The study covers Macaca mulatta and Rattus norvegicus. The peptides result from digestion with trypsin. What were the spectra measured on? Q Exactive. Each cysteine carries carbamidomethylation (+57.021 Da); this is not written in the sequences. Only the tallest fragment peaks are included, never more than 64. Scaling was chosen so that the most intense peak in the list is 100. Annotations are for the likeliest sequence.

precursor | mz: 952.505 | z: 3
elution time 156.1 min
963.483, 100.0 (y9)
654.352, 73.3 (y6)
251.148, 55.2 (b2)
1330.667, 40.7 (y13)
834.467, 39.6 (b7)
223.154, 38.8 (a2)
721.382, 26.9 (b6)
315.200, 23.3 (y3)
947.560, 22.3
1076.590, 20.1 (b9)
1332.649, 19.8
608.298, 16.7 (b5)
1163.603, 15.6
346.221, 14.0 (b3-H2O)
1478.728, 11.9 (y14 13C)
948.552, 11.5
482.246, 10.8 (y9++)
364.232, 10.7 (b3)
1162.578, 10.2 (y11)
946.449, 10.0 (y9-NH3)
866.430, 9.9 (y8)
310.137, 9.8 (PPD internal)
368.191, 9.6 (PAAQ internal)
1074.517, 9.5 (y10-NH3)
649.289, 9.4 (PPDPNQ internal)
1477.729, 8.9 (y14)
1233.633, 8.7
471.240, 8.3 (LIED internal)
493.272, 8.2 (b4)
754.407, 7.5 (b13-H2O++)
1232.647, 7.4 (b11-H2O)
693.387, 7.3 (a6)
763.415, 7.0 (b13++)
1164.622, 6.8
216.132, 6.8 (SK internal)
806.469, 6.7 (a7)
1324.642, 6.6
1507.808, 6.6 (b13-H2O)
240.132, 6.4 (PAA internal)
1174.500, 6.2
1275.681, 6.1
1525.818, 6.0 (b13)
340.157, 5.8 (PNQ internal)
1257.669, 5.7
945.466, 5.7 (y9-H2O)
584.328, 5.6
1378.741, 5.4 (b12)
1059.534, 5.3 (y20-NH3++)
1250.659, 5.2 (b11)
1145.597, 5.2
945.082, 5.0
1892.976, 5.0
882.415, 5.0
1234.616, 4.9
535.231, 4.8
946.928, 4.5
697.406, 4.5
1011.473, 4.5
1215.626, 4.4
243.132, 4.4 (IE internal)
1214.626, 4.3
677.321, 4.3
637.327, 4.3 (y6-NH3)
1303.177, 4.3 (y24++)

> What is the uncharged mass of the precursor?
2854.493 Da, which is the difference m/z − 1.00728 multiplied by 3.

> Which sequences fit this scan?
1. HLIEDLIIESSKFPAAQPPDPNQPAK (confidence 99%)